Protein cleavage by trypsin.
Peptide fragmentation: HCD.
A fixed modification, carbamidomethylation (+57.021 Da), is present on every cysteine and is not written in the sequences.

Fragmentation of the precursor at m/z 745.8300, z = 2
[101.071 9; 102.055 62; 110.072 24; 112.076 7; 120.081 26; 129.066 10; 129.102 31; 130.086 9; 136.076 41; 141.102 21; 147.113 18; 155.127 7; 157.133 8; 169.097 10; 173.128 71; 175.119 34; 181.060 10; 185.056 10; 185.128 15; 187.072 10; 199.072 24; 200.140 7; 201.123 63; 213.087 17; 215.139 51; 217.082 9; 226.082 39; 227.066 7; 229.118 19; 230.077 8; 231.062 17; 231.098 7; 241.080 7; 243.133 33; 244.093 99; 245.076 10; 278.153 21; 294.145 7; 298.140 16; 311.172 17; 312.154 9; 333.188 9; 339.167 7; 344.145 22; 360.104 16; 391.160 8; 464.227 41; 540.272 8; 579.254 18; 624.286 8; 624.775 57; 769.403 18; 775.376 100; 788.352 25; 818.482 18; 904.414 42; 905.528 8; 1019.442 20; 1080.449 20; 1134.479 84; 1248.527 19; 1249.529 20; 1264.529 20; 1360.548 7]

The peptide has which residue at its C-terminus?
Arginine (R)

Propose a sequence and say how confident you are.
ENIN(+0.98)DEPVDMSAR 0.99

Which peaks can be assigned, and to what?
175.119 y1 | 333.188 y3 | 464.227 y4 | 579.254 y5 | 775.376 y7 | 904.414 y8 | 1019.442 y9 | 1134.479 y10 | 624.286 y11++ | 244.093 b2 | 226.082 b2-H2O | 227.066 b2-NH3 | 339.167 b3-H2O | 102.055 a1 | 312.154 int(PVD) | 344.145 int(IN(+0.98)D) | 360.104 int(N(+0.98)DE)